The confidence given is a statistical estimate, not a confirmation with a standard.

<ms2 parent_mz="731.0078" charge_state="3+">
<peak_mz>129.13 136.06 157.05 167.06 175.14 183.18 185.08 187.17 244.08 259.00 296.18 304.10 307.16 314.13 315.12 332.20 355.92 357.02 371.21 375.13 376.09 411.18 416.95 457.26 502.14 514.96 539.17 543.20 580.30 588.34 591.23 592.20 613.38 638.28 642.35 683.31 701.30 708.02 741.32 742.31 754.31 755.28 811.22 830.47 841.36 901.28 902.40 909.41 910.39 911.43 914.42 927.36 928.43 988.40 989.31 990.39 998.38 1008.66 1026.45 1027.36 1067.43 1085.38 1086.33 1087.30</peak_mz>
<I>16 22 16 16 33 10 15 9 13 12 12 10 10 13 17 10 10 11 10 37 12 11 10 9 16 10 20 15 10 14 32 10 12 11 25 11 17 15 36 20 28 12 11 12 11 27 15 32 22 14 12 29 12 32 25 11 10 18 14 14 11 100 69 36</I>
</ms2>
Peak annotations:
y9 1085.38
y9 13C 1086.33
y3 375.13
b7 741.32
y1 175.14
y5 591.23
b16^2 or b9-H3PO4 909.41
y8 988.40
y6 754.31
y7 901.28
b6 642.35
y8 13C 989.31
Imm-Y 136.06
b7 13C 742.31
b5 539.17
y1-H2O 157.05
y9^2 543.20
y7 13C 902.40
y6 13C 755.28
y5^2 296.18
y3 13C 376.09
y9-H2O 1067.43
b3-H2O 307.16
b7^2 371.21
y2 304.10
y5 13C 592.20
First choice: KPVVDCVVS[+79.9663]VPSFYTDAER
Confidence in the match: 98%
PTMs: phosphorylation on S9
Molecular formula: C94H148N23O33PS
Precursor error: -2.4 ppm
Precursor neutral mass: 2190.002 Da
Order taken from the database: K1-D5, V8-V10, T15-D16

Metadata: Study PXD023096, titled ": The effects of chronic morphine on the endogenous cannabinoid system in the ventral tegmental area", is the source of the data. Sample origin: Rattus norvegicus. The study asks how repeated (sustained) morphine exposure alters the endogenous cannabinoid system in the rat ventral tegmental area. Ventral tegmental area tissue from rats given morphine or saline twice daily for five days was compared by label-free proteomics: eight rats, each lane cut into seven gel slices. Experimental condition: strain: Sprague Dawley; material: ventral tegmental area tissue; extract: RIPA lysate, SDS-PAGE in-gel trypsin digest. The instrument used was Orbitrap Fusion Lumos. The fragment scans are low resolution (about ±0.5 m/z).